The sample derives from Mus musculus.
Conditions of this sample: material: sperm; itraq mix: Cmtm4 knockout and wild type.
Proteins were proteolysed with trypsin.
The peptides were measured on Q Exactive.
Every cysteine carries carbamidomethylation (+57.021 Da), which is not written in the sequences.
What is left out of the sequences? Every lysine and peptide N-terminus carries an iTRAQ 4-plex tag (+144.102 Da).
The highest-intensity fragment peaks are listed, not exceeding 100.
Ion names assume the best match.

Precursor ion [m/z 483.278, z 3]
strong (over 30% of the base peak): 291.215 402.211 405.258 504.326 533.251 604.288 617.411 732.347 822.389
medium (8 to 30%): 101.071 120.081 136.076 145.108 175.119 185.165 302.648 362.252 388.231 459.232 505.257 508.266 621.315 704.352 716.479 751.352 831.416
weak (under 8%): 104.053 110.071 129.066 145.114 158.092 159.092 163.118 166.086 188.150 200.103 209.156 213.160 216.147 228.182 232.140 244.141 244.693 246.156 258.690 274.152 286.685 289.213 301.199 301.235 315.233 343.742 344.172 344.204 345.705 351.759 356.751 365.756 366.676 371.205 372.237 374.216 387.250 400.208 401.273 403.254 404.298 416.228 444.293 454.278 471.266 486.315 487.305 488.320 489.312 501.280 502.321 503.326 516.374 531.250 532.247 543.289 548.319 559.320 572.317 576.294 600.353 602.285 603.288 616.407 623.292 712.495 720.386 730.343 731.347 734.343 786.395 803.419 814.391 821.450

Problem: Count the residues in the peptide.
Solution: It has 10 residues.

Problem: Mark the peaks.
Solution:
y1: 291.215
y2: 405.258
y3: 504.326
y4: 617.411
y5: 716.479
b1: 274.152
b2: 402.211
b3: 533.251
b4: 604.288
b5: 732.347
b6: 831.416
y2-H2O: 387.250
y2-NH3: 388.231
y3-H2O: 486.315
y3-NH3: 487.305
b6-NH3: 814.391
a1: 246.156
a2: 374.216
a3: 505.257
a4: 576.294
a5: 704.352
a6: 803.419
VL-CO internal: 185.165
AQ internal: 200.103
VL internal: 213.160
immonium Q: 101.071
immonium M: 104.053
intact tag: 145.108

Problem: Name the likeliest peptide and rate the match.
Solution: EQMAQVLVNK, 0.99

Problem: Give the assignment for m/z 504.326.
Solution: The peak at m/z 504.326 is assigned to y3, which represents the last 3 residues (VNK), charge 1+.

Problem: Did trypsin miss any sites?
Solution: Zero missed sites.

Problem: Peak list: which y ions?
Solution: y1, y2, y3, y4 and y5.